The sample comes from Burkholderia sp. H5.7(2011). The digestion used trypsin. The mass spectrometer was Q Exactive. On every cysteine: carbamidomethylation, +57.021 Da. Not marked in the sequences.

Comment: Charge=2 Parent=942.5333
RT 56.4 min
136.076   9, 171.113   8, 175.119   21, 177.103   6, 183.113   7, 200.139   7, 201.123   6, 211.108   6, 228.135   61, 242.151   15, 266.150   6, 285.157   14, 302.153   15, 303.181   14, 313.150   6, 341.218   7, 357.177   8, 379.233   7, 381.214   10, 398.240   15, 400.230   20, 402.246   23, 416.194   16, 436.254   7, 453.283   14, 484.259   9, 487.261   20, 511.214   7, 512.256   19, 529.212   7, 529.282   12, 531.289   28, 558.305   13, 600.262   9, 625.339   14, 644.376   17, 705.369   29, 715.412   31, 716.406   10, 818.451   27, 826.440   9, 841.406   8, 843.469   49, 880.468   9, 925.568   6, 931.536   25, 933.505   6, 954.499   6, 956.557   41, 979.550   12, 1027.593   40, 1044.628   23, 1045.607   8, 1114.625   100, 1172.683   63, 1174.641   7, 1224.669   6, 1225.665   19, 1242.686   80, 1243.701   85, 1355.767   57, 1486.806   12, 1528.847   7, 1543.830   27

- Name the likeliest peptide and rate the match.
  - LNLGMLQSAIQALEVQR 0.90

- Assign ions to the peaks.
  m/z 171.113: internal LG
m/z 175.119: y1+
m/z 200.139: a2+
m/z 211.108: b2-NH3+
m/z 228.135: b2+
m/z 242.151: internal LQ
m/z 285.157: internal NLG
m/z 302.153: internal LGM
m/z 303.181: y2+
m/z 341.218: b3+
m/z 357.177: internal EVQ
m/z 381.214: b4-NH3+
m/z 398.240: b4+
m/z 402.246: y3+
m/z 416.194: internal NLGM
m/z 512.256: b5-NH3+
m/z 529.282: b5+
m/z 531.289: y4+
m/z 625.339: b6-NH3+
m/z 644.376: y5+
m/z 715.412: y6+
m/z 826.440: y7-NH3+
m/z 843.469: y7+
m/z 956.557: y8+
m/z 1027.593: y9+
m/z 1114.625: y10+
m/z 1224.669: y11-H2O+
m/z 1225.665: y11-NH3+
m/z 1242.686: y11+
m/z 1355.767: y12+
m/z 1486.806: y13+
m/z 1543.830: y14+

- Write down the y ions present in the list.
  y1, y2, y3, y4, y5, y6, y7, y8, y9, y10, y11, y12, y13 and y14.